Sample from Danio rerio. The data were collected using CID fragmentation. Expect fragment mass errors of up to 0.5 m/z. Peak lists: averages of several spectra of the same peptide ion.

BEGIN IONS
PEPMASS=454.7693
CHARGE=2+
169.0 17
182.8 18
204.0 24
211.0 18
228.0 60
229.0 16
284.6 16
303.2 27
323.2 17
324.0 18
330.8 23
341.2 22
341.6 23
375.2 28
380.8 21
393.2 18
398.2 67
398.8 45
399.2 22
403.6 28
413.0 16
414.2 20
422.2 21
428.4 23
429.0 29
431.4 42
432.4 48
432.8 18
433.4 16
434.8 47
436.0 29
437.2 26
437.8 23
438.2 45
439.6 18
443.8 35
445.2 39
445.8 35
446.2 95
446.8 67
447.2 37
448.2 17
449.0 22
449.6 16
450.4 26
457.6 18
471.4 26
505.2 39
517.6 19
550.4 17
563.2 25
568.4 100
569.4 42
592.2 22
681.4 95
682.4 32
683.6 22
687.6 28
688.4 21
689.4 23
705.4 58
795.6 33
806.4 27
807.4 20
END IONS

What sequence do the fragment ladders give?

The 2+ precursor ion, m/z 454.7693, has neutral mass 907.524 Da.

Take water plus a proton (19.018) as the start and read the y series from the C-terminus:
y2 204.0: +185.0 = a gap, perhaps A + N, or G + K/Q
y3 303.2: +99.2 = V
y4 431.4: +128.2 = K/Q
y5 568.4: +137.0 = H
y6 681.4: +113.0 = L/I
y7 795.6: +114.2 = N
Going from the last y ion to the whole peptide (MH+): 112.9 = L/I

The b ladder begins at 1.007 (a proton) and is read from the N-terminus:
b2 228.0: +227.0 = a gap, perhaps A + R, or K/Q + V, or L/I + N
b3 341.2: +113.2 = L/I
b ion 705.4: +364.2 = an open gap
Last b ion to whole peptide (MH+, less water): 185.1 = a gap, perhaps A + N, or G + K/Q

What the steps support is LNLH(K/Q)V<gap 185.0>; they leave the rest open. L is written for L/I.

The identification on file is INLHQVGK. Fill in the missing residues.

GK weighs 185.116, for the gap of 185.0.
Peptide mass: 907.524 Da (calculated).

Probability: 99%
Ions assigned:
- 568.4: y5
- 446.2: parent-H2O++
- 681.4: y6
- 398.2: y7++
- 228.0: b2
- 705.4: b6
- 431.4: y4
- 569.4: y5 isotope
- 795.6: y7
- 682.4: y6 isotope
- 303.2: y3
- 204.0: y2
- 341.2: b3
- 211.0: b2-NH3
- 323.2: b3-H2O